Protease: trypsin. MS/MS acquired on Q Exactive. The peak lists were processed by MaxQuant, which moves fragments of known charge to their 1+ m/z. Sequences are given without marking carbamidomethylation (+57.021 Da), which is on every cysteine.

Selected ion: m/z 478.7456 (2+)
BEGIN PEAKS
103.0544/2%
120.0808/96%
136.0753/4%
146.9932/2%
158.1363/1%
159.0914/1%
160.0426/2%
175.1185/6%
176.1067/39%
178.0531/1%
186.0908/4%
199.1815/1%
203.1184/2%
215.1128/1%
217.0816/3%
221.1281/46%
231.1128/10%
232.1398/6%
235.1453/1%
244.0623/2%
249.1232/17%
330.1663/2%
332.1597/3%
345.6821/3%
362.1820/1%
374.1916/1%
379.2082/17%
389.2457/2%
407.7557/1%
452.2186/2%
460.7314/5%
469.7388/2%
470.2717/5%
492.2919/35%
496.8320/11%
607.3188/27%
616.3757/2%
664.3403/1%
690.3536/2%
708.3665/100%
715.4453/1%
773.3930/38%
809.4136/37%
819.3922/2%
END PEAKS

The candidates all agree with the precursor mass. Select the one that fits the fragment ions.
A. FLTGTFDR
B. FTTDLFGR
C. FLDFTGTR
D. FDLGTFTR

B: FTTDLFGR. The b and y ion matches total 2 for A, 8 for B, 2 for C and 2 for D.

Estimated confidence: confident, 99%
Peak annotations: 120.0808 F immonium | 175.1185 y1 | 215.1128 y2-NH3 | 217.0816 int. TD | 221.1281 a2 | 231.1128 b2-H2O | 232.1398 y2 | 249.1232 b2 | 330.1663 int. TDL | 332.1597 b3-H2O | 345.6821 y6-H2O++ | 362.1820 y3-NH3 | 379.2082 y3 | 469.7388 p-H2O++ | 492.2919 y4 | 607.3188 y5 | 690.3536 y6-H2O | 708.3665 y6 | 809.4136 y7